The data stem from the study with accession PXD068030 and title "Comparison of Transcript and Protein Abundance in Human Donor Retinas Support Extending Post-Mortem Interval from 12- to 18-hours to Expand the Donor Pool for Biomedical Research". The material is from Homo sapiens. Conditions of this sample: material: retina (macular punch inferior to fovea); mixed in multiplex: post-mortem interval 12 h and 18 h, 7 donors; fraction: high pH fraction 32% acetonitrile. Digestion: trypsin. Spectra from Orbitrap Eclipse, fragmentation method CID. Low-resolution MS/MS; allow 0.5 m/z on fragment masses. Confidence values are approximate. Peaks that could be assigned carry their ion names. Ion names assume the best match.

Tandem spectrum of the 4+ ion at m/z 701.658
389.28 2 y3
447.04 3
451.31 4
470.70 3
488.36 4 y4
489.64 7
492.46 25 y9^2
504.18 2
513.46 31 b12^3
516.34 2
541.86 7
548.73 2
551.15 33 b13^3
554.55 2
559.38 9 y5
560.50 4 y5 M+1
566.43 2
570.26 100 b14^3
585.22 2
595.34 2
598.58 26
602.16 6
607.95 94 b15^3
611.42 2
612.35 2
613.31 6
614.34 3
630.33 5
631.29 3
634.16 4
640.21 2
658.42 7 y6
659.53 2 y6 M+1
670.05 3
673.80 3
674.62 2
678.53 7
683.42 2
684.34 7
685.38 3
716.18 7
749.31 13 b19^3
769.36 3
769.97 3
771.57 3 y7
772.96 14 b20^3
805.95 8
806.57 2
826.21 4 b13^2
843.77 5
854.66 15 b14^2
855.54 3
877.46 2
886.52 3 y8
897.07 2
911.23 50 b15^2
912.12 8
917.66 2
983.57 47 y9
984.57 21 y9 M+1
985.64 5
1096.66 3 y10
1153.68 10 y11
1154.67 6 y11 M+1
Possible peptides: {"[TMTpro]-RDELLAQHAAGALGLPDLVAVLTR": 0.98}
Formula: C118[13C]7H212N34[15N]2O36
Theoretical neutral mass: 2802.6041 Da
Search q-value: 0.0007
Protein's organism: Homo sapiens
Neutral mass: 2802.603 Da